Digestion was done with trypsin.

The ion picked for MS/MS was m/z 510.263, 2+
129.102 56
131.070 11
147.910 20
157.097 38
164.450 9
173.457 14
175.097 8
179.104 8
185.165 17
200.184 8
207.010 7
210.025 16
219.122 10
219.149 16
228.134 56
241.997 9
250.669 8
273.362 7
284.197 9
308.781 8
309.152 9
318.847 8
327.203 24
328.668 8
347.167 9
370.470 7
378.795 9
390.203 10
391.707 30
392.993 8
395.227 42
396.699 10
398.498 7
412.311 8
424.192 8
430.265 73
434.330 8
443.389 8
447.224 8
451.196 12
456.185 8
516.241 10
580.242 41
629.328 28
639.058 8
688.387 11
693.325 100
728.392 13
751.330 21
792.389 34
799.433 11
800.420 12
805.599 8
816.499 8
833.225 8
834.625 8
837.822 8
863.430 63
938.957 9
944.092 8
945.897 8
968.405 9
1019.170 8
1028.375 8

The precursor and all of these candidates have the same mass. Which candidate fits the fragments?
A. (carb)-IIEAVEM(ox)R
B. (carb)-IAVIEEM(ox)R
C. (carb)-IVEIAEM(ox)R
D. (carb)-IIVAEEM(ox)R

Choose B, (carb)-IAVIEEM(ox)R. The b and y ions that match come to 3 for A, 10 for B, 3 for C and 4 for D.

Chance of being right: 90%
Interpreted peaks: 693.325 y5; 863.430 y7; 129.102 a1; 228.134 b2; 580.242 y4; 157.097 b1; 792.389 y6; 629.328 y5-CH4SO; 327.203 b3; 728.392 y6-CH4SO; 451.196 y3; 799.433 y7-CH4SO; 396.699 y6++; 516.241 y4-CH4SO; 347.167 y5++; 284.197 internal AVI